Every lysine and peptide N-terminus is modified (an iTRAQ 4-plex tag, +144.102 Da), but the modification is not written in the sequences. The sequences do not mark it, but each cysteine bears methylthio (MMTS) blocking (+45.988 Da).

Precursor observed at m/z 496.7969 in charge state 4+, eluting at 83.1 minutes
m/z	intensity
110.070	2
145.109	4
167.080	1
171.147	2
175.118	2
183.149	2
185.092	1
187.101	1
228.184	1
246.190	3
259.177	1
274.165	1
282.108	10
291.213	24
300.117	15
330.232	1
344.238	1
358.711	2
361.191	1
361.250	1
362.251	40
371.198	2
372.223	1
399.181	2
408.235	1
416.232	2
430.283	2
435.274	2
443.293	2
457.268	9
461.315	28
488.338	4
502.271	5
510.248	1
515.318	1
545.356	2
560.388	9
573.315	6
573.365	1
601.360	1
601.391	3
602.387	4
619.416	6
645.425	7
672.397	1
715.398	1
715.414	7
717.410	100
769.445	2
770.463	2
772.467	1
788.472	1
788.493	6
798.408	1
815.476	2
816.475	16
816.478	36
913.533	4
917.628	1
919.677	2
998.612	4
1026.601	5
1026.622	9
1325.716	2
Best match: AKGGDVPLPSDVVVAK 0.99
Modified residues: only the fixed ones
Monoisotopic mass: 1983.1730 Da
Intensity explained: 74%
Cleavages seen: 12 of 15
From protein: Phosphoglycerate kinase (pgk, B5ERJ0)
Protein positions: 257-272
Organism: Acidithiobacillus ferrooxidans
Measured neutral mass: 1983.158 Da
Order taken from the database: A1-K2, P9-D11
Ion assignments:
whole tag 145.11
int(PS-H2O) 167.08
int(PS) 185.09
int(PSD-H2O) 282.11
y1+ 291.21
int(PSD) 300.12
y5++ 330.23
y2-H2O+ 344.24
y2+ 362.25
b7++ 457.27
y3+ 461.32
b2+ 488.34
int(KGGD) 502.27
b3+ 545.36
y4+ 560.39
b4+ 602.39
b5+ 717.41
b6+ 816.48
b7+ 913.53
a8+ 998.61
b8+ 1026.62
b11+ 1325.72

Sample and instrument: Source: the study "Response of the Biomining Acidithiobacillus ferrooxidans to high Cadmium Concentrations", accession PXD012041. The specimen is from Acidithiobacillus ferrooxidans ATCC 53993. Recorded for this sample: strain: ATCC 53993; material: cells; itraq mix: control (114), adapted to 100 mM CdSO4 (115), 60 min shock in 75 mM CdSO4 (116). The sample was digested using trypsin. Measurements were performed with TripleTOF 5600 as the instrument.